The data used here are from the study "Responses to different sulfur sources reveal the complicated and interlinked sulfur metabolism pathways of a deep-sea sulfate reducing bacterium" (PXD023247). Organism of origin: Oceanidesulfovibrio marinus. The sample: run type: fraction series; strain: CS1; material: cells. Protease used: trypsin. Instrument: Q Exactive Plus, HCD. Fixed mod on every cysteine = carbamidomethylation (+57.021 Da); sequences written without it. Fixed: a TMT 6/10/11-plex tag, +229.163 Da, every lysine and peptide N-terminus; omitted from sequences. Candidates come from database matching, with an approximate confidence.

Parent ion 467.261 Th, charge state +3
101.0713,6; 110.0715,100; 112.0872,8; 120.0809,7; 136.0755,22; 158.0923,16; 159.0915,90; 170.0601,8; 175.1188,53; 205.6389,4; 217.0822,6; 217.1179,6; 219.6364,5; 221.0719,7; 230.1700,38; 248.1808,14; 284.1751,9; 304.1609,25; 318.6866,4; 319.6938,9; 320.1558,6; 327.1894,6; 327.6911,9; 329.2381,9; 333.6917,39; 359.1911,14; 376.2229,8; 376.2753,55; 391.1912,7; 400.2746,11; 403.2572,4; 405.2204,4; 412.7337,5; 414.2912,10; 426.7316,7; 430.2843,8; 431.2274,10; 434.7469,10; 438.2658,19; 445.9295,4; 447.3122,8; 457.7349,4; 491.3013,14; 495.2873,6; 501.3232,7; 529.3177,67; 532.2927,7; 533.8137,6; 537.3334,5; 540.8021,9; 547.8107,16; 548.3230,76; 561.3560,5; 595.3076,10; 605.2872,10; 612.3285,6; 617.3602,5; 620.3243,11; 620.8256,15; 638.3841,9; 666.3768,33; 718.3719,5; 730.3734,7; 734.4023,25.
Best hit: VAEHWGDK (very strong, 99%)
Modifications: only the fixed ones; Elemental formula: C58[13C]8H100N14[15N]2O17; Calculated monoisotopic mass: 1398.7661 Da; Intensity explained: 57%; Bond coverage: 7 of 7; Neutral mass: 1398.761 Da; Order not shown by the fragments: none
Peaks accounted for: y1+ at 376.2753; y2+ at 491.3013; y3+ at 548.3230; y4+ at 734.4023; b1+ at 329.2381; b2+ at 400.2746; b3+ at 529.3177; b4+ at 666.3768; b4++ at 333.6917; b5++ at 426.7316; y4-NH3++ at 359.1911; a3+ at 501.3232; a4+ at 638.3841; immonium H at 110.0715; immonium W at 159.0915; intact tag at 230.1700
Probable co-eluting peptide: AHGWIVDSER/3 at m/z 466.92, with y1+ at 175.1188; y2+ at 304.1609; y3+ at 391.1912; b2+ at 438.2658; b3+ at 495.2873; y5+ at 605.2872; y6+ at 718.3719